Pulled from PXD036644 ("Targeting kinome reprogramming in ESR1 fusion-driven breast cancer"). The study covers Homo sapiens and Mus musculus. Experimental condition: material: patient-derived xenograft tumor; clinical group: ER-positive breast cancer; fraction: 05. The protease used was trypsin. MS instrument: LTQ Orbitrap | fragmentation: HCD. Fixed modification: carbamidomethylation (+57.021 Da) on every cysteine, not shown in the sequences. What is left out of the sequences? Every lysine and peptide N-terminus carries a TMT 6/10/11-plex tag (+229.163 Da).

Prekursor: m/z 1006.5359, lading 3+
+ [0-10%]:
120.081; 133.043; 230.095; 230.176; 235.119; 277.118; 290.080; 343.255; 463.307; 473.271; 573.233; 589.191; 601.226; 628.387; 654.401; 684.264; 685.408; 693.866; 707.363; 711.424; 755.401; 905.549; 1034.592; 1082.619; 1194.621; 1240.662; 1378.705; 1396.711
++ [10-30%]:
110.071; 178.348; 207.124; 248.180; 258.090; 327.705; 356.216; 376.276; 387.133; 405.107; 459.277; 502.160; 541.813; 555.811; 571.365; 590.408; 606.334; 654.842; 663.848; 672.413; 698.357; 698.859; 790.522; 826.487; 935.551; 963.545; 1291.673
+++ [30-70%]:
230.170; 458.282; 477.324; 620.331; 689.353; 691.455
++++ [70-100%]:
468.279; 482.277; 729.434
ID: LDLTGPHFESSILSPCEDVTLTK
Conf.: confident
Modifications: only the fixed ones | Monoisotopic mass: 3016.5833 Da | Precursor mass error: +0.9 ppm | Matched intensity: 77% | Bonds covered: 21 of 22 | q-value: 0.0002 | Source protein: Protein AHNAK2 (AHNAK2, Q8IVF2) | Taxon: Homo sapiens
Interpreted peaks:
110.071  H immonium
120.081  F immonium
133.043  C(cam) immonium
207.124  internal PH-CO
230.095  internal PC-CO
230.170  whole tag
235.119  internal PH
258.090  internal PC
277.118  internal FE
290.080  internal CE
343.255  b1
376.276  y1
387.133  internal PCE
405.107  internal CED
458.282  b2
473.271  b7-H2O 2+
477.324  y2
482.277  b7 2+
502.160  internal PCED
555.811  b8 2+
571.365  b3
590.408  y3
601.226  internal PCEDV
620.331  b9 2+
654.401  b4-H2O
654.842  b10-H2O 2+
663.848  b10 2+
672.413  b4
691.455  y4
698.357  b11-H2O 2+
698.859  b11-H2O 2+ isotope
707.363  b11 2+
711.424  b5-H2O
729.434  b5
790.522  y5
826.487  b6
905.549  y6
935.551  a7
963.545  b7
1034.592  y7
1194.621  y8
1291.673  y9
1378.705  y10